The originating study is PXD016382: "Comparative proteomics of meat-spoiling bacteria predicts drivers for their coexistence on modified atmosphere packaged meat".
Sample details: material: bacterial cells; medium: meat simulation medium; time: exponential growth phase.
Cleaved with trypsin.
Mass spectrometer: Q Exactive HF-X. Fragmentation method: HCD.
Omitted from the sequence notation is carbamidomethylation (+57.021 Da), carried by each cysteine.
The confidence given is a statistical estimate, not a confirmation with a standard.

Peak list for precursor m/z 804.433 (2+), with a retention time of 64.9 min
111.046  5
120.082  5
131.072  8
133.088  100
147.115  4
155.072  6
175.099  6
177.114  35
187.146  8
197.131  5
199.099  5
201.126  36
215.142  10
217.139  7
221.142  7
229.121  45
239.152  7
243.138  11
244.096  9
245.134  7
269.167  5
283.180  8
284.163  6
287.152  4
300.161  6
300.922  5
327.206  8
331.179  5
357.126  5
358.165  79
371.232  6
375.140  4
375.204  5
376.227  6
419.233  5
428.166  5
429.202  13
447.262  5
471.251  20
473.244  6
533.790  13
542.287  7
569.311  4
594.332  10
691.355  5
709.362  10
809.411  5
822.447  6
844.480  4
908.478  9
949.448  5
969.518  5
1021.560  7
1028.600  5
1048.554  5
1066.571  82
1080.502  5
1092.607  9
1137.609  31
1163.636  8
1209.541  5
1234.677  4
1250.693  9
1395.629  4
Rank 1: DLEIAPFIDFATQK [confident]
PTMs: none
Formula: C75H114N16O23
Calculated mass: 1606.8243 Da
Cleavages seen: 11 of 13
Species: Carnobacterium maltaromaticum
Measured neutral mass: 1606.851 Da
Order not shown by the fragments: D1-L2, T12-Q13
Assigned peaks:
111.046  5 <?>
120.082  5 <immonium F>
131.072  8 <?>
133.088  100 <?>
147.115  4 <y1>
155.072  6 <?>
175.099  6 <?>
177.114  35 <?>
187.146  8 <?>
197.131  5 <?>
199.099  5 <?>
201.126  36 <a2>
215.142  10 <LE-CO internal>
217.139  7 <?>
221.142  7 <?>
229.121  45 <b2>
239.152  7 <?>
243.138  11 <LE internal>
244.096  9 <?>
245.134  7 <PF internal>
269.167  5 <?>
283.180  8 <?>
284.163  6 <?>
287.152  4 <?>
300.161  6 <?>
300.922  5 <?>
327.206  8 <?>
331.179  5 <?>
357.126  5 <?>
358.165  79 <b3>
371.232  6 <?>
375.140  4 <?>
375.204  5 <?>
376.227  6 <y3>
419.233  5 <?>
428.166  5 <?>
429.202  13 <?>
447.262  5 <y4>
471.251  20 <b4>
473.244  6 <PFID internal>
533.790  13 <y9++>
542.287  7 <b5>
569.311  4 <y10++>
594.332  10 <y5>
691.355  5 <y6-H2O>
709.362  10 <y6>
809.411  5 <?>
822.447  6 <y7>
844.480  4 <?>
908.478  9 <?>
949.448  5 <?>
969.518  5 <y8>
1021.560  7 <?>
1028.600  5 <?>
1048.554  5 <y9-H2O>
1066.571  82 <y9>
1080.502  5 <?>
1092.607  9 <?>
1137.609  31 <y10>
1163.636  8 <?>
1209.541  5 <?>
1234.677  4 <?>
1250.693  9 <y11>
1395.629  4 <?>
Probable second peptide in the scan: ENMAAALVM(+15.99)LTSWR (2+), giving b2 244.096, b3 375.140, y6 809.411, y7 908.478, y8 1021.560, y9 1092.607, y10 1163.636, y11 1234.677